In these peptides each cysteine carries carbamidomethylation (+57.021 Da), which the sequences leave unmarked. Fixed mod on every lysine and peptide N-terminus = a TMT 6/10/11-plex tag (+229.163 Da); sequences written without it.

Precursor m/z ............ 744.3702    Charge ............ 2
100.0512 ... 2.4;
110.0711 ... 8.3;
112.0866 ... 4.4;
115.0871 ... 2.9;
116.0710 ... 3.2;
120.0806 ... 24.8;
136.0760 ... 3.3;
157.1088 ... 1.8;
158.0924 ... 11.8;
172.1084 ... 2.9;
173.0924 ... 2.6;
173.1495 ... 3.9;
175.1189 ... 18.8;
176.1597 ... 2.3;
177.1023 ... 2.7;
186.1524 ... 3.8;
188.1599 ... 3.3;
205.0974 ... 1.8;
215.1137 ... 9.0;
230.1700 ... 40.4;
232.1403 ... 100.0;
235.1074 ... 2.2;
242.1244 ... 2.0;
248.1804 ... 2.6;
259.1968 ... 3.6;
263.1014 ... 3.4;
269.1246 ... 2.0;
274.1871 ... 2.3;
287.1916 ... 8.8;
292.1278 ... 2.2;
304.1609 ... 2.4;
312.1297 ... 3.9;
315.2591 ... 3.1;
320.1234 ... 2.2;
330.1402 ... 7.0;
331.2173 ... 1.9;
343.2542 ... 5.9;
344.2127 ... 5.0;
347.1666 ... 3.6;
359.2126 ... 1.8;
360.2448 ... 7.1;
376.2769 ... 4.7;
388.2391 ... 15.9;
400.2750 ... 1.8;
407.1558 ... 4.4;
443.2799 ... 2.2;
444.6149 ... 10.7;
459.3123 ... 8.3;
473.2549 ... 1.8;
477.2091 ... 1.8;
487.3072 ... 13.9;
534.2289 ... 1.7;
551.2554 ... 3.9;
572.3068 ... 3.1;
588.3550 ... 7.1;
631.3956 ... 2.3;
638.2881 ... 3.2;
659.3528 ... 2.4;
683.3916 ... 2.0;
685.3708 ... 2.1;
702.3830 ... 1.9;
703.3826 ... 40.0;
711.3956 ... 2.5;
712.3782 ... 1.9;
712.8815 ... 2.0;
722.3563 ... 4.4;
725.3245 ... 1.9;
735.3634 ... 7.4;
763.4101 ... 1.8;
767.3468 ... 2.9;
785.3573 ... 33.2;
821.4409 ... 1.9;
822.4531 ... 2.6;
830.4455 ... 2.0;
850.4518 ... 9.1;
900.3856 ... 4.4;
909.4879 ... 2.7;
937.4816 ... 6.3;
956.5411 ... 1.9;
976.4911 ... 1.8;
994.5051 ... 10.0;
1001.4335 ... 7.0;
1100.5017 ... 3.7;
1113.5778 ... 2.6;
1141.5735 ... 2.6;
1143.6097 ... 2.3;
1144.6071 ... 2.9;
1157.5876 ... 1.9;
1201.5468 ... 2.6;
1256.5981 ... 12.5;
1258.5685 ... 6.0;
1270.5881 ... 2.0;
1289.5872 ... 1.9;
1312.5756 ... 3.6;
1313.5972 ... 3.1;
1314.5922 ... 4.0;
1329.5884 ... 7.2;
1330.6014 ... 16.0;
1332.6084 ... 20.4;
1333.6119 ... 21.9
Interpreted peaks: 112.0866 imm(R-NH3) | 120.0806 imm(F) | 157.1088 y1-H2O+ | 158.0924 y1-NH3+ | 175.1189 y1+ | 177.1023 int GF-CO | 205.0974 int GF | 215.1137 y2-NH3+ | 230.1700 tag ion | 232.1403 y2+ | 235.1074 int FS | 259.1968 a1+ | 263.1014 int DF | 287.1916 b1+ | 292.1278 int FSG | 320.1234 int GFD | 330.1402 y3-NH3+ | 347.1666 y3+ | 360.2448 a2+ | 388.2391 b2+ | 407.1558 int DFSG | 459.3123 a3+ | 477.2091 y4-NH3+ | 487.3072 b3+ | 534.2289 y5-NH3+ | 551.2554 y5+ | 588.3550 b4+ | 638.2881 y6+ | 685.3708 b5-H2O+ | 703.3826 b5+ | 735.3634 p-H2O++ | 767.3468 y7-H2O+ | 785.3573 y7+ | 822.4531 a6+ | 850.4518 b6+ | 900.3856 y8+ | 909.4879 a7+ | 937.4816 b7+ | 976.4911 b8-H2O+ | 994.5051 b8+ | 1001.4335 y9+ | 1100.5017 y10+ | 1113.5778 a9+ | 1141.5735 b9+ | 1201.5468 y11+ | 1256.5981 b10+
Ranking:
  GTVTDFSGFDGR (very high, 99%)
Monoisotopic mass: 1486.7255 Da
Intensity explained: 68%
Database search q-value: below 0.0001
Organism: Rattus norvegicus
Measured neutral mass: 1486.726 Da

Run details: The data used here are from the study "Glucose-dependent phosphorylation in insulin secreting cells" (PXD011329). Sample from Rattus norvegicus. Experimental condition: strain: INS-1E; material: cell lysate; medium: Krebs-Ringer bicarbonate HEPES buffer; multiplexed conditions: high glucose 16.7 mM and low glucose 2.5 mM at 5, 30 and 60 min. Peptides were produced with trypsin as the protease. Mass spectrometer used: LTQ Orbitrap Elite.